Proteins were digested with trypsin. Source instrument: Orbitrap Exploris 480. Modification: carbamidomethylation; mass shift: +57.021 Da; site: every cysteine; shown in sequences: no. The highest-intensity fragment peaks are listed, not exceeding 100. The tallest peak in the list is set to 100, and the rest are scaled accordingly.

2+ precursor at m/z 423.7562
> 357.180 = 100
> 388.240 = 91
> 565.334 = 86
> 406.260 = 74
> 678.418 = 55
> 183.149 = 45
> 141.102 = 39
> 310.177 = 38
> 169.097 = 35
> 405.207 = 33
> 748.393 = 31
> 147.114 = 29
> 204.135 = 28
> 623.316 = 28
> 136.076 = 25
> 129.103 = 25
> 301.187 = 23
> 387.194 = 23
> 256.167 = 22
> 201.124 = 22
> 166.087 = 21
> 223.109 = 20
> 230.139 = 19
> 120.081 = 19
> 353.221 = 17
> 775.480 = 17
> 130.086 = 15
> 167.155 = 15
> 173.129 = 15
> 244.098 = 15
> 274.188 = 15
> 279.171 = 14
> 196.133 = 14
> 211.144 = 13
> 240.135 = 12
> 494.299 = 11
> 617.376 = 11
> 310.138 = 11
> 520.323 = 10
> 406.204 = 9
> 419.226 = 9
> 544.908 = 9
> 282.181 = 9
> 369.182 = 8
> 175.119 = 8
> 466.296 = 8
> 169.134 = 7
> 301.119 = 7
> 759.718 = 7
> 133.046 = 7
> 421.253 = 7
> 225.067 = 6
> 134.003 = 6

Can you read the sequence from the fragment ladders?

The precursor's neutral mass is 845.498 Da, given m/z 423.7562 and charge 2+.

y series | from C-terminus | start H2O + H+ (19.018):
y1 147.114: +128.096 = K
y2 310.177: +163.063 = Y
y4 494.299: +184.122 = perhaps A + L/I (order unknown)
y5 565.334: +71.035 = A
y6 678.418: +113.084 = L/I
y7 775.480: +97.062 = P
Last y ion to whole peptide (MH+): 71.03 = A

Take a proton (1.007) as the start and read the b series from the N-terminus:
b2 169.097: +168.090 = perhaps A + P (order unknown)
b3 282.181: +113.084 = L/I
b4 353.221: +71.040 = A

These singly charged ions give only part of the sequence: APLA<gap 184.122>YK. L = Leu or Ile.

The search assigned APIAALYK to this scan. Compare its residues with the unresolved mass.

Gap 184.122 -> AL (184.121)
The whole peptide comes to 845.501 Da, against 845.498 measured.

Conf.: very strong
Annotation: y_7++ (388.240), y_5+ (565.334), y_6+ (678.418), a_2+ (141.102), y_2+ (310.177), b_2+ (169.097), y_1+ (147.114), Y immonium (136.076), y_1-H2O+ (129.103), int. IAA (256.167), b_4+ (353.221), y_7+ (775.480), y_1-NH3+ (130.086), y_4+ (494.299), b_3+ (282.181)